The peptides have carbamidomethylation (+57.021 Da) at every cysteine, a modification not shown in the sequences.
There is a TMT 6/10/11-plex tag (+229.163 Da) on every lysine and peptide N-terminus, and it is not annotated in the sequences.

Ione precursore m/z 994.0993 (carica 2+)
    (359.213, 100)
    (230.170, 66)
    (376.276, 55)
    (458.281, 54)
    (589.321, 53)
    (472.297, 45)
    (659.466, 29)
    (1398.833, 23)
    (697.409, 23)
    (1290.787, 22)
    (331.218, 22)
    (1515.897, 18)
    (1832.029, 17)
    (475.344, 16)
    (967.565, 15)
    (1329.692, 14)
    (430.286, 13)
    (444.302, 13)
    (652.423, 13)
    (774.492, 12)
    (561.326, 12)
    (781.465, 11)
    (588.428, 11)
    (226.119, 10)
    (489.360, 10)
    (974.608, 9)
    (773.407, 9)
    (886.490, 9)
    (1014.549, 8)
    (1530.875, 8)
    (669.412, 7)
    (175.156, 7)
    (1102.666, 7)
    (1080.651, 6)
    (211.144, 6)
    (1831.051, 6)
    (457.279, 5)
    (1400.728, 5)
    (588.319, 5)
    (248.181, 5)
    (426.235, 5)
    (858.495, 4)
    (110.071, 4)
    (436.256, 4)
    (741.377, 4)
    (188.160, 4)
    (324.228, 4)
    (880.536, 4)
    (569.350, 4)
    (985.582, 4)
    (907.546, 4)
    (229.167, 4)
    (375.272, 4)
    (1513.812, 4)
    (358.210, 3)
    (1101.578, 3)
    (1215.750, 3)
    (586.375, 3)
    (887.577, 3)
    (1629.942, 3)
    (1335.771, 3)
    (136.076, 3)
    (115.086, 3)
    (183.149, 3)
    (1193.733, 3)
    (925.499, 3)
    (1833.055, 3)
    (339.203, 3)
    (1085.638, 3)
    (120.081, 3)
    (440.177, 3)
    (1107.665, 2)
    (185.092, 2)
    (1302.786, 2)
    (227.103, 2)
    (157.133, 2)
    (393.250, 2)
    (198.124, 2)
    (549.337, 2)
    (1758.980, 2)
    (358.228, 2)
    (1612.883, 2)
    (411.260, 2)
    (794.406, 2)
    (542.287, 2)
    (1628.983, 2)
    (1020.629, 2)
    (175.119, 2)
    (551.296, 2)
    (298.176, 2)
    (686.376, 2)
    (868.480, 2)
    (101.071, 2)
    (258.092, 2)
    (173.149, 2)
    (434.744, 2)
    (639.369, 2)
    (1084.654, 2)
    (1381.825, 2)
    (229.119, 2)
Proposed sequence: ELPQPLLSVEYLK [99%]
PTMs: only the fixed ones | Elemental formula: C88[13C]8H157N17[15N]2O25 | Monoisotopic mass: 1986.1807 Da | Precursor mass error: +1.7 ppm | Intensity explained: 53% | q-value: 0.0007 | Organism: Homo sapiens | Precursor neutral mass: 1986.184 Da | Residues whose order the peaks leave open: none
Peak annotations:
101.071 imm Q
136.076 imm Y
183.149 LP-CO internal
198.124 PQ-CO internal
211.144 LP internal
226.119 PQ internal
229.119 VE internal
230.170 intact tag
324.228 PLL internal
331.218 a(1)
339.203 LPQ internal
359.213 b(1)
376.276 y(1)
411.260 PLLS internal
436.256 LPQP internal
444.302 a(2)
472.297 b(2)
489.360 y(2)
549.337 PQPLL internal
569.350 b(3)
639.369 PLLSVE internal
652.423 y(3)
669.412 a(4)
697.409 b(4)
781.465 y(4)
880.536 y(5)
907.546 b(6)
967.565 y(6)
985.582 prec-NH3 2+
1020.629 b(7)
1080.651 y(7)
1107.665 b(8)
1193.733 y(8)
1290.787 y(9)
1335.771 b(10)
1515.897 y(11)
1628.983 y(12)

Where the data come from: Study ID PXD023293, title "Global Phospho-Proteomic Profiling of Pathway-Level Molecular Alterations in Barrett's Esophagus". Sample from Homo sapiens. The sample: material: esophageal biopsy; multiplexed: Barrett's esophagus, paired adjacent normal and non-Barrett's control biopsies. The proteins had been digested by trypsin. Acquisition instrument: Q Exactive HF-X. Processing: isotope clusters collapsed and converted to charge 1; other peaks left as measured.